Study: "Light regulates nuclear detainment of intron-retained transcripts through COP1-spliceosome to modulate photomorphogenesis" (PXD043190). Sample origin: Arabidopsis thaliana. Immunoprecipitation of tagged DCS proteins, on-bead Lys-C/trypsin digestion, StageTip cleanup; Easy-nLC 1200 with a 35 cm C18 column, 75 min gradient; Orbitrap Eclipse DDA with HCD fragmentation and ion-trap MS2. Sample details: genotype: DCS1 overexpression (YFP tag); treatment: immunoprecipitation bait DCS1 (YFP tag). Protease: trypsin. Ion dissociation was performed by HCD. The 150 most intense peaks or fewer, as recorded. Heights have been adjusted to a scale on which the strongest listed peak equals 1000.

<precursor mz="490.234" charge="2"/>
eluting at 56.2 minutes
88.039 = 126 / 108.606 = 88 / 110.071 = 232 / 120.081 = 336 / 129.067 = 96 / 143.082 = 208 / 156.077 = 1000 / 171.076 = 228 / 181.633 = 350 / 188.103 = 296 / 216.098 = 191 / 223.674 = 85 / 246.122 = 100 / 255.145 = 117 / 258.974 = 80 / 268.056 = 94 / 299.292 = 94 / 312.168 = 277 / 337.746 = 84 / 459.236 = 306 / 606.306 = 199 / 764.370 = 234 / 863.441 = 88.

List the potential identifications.
NTGTFFGVH (99%)

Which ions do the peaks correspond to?
Imm-H (110.071), Imm-F (120.081), y1 (156.077), a2 (188.103), b2 (216.098), y2 (255.145), y3 (312.168), y4 (459.236), y5 (606.306), y7 (764.370)